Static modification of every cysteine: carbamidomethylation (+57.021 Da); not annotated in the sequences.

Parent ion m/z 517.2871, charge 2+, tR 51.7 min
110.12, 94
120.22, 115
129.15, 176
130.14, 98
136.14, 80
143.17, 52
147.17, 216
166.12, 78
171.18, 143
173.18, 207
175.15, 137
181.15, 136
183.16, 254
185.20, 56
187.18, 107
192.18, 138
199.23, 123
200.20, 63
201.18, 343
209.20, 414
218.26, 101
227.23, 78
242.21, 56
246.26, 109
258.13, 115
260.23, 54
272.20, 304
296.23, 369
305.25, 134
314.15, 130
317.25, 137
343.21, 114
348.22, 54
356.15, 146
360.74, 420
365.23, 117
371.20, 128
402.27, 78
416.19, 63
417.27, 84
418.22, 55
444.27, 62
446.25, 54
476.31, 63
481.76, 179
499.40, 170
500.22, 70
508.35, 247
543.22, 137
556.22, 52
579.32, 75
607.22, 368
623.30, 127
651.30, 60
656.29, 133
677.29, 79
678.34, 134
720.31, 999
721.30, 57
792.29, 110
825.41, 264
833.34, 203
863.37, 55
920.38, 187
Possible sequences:
1) VTLPGFNSAK (high)
Chemical formula: C47H76N12O14
Precursor error: -0.7 ppm
Explained intensity: 42%
Order not fixed by the main ion series: V1-T2, G5-N7
Peak assignments:
147.17 → y1
218.26 → y2
305.25 → y3
623.30 → y6
720.31 → y7
360.74 → y7^2
417.27 → y8^2
201.18 → b2
314.15 → b3
129.15 → y1-H2O
402.27 → y4-NH3
183.16 → b2-H2O
296.23 → b3-H2O
173.18 → a2
508.35 → precursor-H2O^2
120.22 → immonium F
721.30 → y7 13C

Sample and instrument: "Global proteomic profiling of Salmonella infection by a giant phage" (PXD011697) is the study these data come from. Species: Salmonella phage SPN3US. Conditions of this sample: material: cells; medium: M9CA medium with glucose. The digesting enzyme was trypsin. Spectra from Orbitrap Fusion Lumos. The fragment scans are low resolution (about ±0.5 m/z).